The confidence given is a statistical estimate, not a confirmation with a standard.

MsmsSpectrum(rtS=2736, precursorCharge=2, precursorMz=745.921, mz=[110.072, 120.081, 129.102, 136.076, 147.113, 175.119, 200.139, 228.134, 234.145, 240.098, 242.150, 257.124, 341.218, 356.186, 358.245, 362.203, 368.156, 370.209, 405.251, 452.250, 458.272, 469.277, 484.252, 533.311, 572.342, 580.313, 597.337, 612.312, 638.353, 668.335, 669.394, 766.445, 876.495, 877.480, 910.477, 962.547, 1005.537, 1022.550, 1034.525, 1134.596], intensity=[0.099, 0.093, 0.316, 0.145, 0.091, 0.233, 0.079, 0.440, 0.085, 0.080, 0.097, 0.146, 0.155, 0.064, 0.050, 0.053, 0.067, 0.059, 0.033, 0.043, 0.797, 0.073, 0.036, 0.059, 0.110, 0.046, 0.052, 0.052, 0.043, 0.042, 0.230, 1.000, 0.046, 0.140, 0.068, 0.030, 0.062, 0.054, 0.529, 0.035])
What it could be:
* INLQQQPPPLQSK	secure, 99%
Formula: C66H111N19O20
Intensity explained: 58%
Taxon: Mus musculus
Explained peaks: {"y1-H2O": 129.102, "y1": 147.113, "a2": 200.139, "b2": 228.134, "y2": 234.145, "int(LQ)": 242.150, "int(QQ)": 257.124, "b3": 341.218, "y3": 362.203, "int(LQQ)": 370.209, "int(PPPL)": 405.251, "b4-NH3": 452.250, "b4": 469.277, "int(NLQQ)": 484.252, "int(PPPLQ)": 533.311, "y5": 572.342, "b5-NH3": 580.313, "b5": 597.337, "y6": 669.394, "y7": 766.445, "y8-H2O": 876.495, "y8-NH3": 877.480, "y9-NH3": 1005.537}

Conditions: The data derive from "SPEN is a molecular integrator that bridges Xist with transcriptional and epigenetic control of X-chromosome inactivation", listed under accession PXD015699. The specimen is from Mus musculus. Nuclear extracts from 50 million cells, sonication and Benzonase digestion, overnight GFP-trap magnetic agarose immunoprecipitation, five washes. Sample details: material: nuclear extract; extract: GFP-trap immunoprecipitate. The digesting enzyme was trypsin. Instrument and fragmentation method: Q Exactive HF-X, HCD.